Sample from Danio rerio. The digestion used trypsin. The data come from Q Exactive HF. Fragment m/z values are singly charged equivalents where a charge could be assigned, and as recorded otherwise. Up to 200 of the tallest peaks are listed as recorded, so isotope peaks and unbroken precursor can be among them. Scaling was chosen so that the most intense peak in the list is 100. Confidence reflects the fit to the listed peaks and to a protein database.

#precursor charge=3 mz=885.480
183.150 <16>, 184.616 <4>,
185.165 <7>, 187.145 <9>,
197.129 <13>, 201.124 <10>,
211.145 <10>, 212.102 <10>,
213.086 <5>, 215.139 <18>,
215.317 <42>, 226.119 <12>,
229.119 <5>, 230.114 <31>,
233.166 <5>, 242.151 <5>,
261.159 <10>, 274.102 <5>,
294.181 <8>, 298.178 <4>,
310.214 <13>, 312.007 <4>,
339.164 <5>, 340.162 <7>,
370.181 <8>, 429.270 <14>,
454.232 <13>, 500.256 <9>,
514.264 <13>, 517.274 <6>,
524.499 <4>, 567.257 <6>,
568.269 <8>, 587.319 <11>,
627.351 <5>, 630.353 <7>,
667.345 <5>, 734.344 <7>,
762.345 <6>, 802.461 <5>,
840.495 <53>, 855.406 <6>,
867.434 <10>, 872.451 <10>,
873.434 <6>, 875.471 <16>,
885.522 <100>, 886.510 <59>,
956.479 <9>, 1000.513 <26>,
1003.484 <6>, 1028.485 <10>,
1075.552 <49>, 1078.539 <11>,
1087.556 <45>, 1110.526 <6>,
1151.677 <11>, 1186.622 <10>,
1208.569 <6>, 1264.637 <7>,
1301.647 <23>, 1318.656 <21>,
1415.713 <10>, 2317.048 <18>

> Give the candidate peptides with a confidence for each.
LTLTPIYVNPQLDVSC(cam)PLLQQNK - 99%

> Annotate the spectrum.
187.15 a2 | 197.13 b2-H2O | 215.14 b2 | 261.16 y2 | 310.21 b3-H2O | 340.16 int(NPQ) | 429.27 b4 | 454.23 int(PQLD) | 517.27 y4 | 587.32 int(PIYVN) | 630.35 y5 | 802.46 b7 | 840.50 y7 | 1000.51 y8 | 1087.56 y9 | 1186.62 y10 | 1301.65 y11

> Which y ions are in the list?
y2, y4, y5, y7, y8, y9, y10 and y11.